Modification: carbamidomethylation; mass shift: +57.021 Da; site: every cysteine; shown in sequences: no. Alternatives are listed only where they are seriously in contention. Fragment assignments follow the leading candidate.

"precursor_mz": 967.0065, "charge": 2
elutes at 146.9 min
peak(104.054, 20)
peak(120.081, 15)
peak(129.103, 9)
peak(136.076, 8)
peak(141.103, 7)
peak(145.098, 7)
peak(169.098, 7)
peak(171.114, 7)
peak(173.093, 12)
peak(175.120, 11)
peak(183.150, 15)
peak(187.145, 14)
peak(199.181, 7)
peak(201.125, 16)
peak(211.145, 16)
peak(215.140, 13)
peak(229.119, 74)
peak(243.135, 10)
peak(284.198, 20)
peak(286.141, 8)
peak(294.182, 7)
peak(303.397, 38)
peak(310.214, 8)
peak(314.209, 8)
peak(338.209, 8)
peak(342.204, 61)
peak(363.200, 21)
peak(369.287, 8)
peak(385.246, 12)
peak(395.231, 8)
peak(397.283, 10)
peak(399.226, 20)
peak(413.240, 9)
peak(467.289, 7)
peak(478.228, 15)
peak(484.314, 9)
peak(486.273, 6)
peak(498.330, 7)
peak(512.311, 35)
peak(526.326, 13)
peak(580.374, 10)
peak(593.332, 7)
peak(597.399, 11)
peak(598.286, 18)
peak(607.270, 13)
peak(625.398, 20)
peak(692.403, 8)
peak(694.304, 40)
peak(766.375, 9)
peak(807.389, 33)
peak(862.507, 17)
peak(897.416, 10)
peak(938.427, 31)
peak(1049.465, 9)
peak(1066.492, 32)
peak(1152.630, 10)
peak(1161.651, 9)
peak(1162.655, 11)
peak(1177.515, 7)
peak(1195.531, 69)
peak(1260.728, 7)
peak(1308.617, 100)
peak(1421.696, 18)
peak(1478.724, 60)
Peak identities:
* 175.12 = y1 +R
* 363.20 = y3 +TS
* 478.23 = y4 +D
* 607.27 = y5 +E
* 694.30 = y6 +S
* 807.39 = y7 +L
* 938.43 = y8 +M
* 1066.49 = y9 +Q
* 1195.53 = y10 +E
* 1308.62 = y11 +L
* 1421.70 = y12 +I
* 1478.72 = y13 +G
* 229.12 = b2 +VE
* 342.20 = b3 +L
* 512.31 = b5 +LG
* 625.40 = b6 +I
* 1049.47 = y9-17
* 1177.52 = y10-18
* 201.13 = a2
* 314.21 = a3
* 484.31 = a5
* 597.40 = a6
* 171.11 = LG internal
* 215.14 = EL-28 internal
* 243.14 = EL internal
* 284.20 = LLG internal
* 397.28 = LLGI internal
* 413.24 = ELLG internal
* 104.05 = imm M
Suggested sequence: VELLGILEQMLSEDTSR 0.99
Mods: none
Molecular formula: C82H141N21O30S
Theoretical neutral mass: 1931.9874 Da
Error: +5.7 ppm
Explained intensity: 67%
Species: Drosophila melanogaster
Order not shown by the fragments: V1-E2, T15-S16

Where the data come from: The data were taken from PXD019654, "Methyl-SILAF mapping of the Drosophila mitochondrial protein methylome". Derived from Drosophila melanogaster. Proteolysis: trypsin. Fragmented by HCD.